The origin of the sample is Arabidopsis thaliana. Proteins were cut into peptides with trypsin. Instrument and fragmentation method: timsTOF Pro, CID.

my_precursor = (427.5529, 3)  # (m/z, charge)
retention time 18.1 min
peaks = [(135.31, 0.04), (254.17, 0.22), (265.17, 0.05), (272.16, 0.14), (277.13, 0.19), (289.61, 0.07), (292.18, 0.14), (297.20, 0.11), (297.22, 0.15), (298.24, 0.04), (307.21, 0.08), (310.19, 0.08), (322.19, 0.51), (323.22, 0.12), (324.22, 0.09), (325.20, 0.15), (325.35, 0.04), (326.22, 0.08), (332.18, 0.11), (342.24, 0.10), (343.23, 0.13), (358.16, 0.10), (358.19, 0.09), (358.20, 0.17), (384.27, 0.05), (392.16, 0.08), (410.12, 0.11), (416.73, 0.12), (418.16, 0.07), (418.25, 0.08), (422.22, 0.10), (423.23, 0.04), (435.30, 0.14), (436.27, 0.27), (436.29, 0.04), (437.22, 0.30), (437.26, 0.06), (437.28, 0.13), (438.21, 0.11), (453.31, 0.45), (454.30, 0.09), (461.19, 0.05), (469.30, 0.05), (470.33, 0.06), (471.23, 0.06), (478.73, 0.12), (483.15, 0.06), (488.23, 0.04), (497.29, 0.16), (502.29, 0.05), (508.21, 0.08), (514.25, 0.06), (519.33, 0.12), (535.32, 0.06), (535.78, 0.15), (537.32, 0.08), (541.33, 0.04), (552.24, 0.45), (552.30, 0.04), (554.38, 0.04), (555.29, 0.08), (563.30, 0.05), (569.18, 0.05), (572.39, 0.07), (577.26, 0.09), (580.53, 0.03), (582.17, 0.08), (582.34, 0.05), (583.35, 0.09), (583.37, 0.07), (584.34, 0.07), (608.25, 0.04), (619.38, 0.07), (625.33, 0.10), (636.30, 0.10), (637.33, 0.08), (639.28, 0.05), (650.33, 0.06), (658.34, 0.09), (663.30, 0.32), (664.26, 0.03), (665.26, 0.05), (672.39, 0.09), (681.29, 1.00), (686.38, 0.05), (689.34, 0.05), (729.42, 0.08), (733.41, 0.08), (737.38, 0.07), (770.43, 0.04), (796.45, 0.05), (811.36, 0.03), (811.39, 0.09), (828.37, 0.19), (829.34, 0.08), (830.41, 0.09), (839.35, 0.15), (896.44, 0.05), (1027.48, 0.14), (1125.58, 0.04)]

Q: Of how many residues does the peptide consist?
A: Its length is 10 residues.

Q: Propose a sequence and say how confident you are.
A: RPAKFEDDFR (99%)

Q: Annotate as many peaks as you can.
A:
681.29 y5
322.19 y2
552.24 y4
437.22 y3
436.27 b4-NH3
254.17 b2
828.37 y6
325.20 b3
1027.48 y8
478.73 y7++
297.20 a3
583.35 b5-NH3
729.42 b6
471.23 b8-H2O++
514.25 y8++
582.34 b5-H2O
664.26 y5-NH3

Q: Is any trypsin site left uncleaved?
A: The peptide has 1, after K4.

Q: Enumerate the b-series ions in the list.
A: b2, b3 and b6.

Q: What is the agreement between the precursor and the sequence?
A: m/z (calc) = 427.5509; error = +4.6 ppm.